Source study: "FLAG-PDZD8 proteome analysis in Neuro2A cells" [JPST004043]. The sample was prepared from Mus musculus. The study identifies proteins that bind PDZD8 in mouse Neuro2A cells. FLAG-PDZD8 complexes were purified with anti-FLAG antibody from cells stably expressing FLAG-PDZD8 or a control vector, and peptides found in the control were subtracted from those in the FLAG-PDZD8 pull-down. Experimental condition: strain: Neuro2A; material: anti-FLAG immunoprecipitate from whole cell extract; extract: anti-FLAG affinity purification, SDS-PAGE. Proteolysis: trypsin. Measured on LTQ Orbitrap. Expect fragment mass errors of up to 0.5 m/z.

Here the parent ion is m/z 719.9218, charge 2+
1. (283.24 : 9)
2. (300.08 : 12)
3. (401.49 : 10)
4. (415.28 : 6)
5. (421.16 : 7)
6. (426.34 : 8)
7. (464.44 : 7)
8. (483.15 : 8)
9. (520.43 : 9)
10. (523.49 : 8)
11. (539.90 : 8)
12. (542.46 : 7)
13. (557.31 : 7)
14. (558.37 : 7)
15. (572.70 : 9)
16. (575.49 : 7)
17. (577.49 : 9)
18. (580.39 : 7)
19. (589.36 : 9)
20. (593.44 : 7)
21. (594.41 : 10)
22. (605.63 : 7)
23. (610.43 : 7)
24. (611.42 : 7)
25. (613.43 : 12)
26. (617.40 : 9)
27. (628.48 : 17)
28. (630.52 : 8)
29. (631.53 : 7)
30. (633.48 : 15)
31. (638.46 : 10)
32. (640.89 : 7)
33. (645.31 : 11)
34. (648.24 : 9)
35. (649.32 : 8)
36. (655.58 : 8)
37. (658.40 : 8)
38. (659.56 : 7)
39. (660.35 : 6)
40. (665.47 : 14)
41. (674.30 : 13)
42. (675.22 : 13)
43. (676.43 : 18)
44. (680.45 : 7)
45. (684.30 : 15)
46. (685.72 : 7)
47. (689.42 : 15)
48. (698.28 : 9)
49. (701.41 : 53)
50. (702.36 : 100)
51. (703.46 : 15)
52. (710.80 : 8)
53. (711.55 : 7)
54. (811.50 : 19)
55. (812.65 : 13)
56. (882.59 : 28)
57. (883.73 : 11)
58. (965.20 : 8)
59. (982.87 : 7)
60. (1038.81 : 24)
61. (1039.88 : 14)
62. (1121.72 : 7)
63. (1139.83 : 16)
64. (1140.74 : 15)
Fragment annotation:
ion	m/z
b2-NH3+	283.24
b2+	300.08
b3+	401.49
b5+	557.31
b6-H2O+	610.43
b6-NH3+	611.42
b6+	628.48
y7+	811.50
y8+	882.59
y8+ M+1	883.73
y10+	1038.81
y10+ M+1	1039.88
y11-H2O+	1121.72
y11+	1139.83
Peptide candidates:
1. [+57.0215]-NKTGVAPIIDVVR (0.35)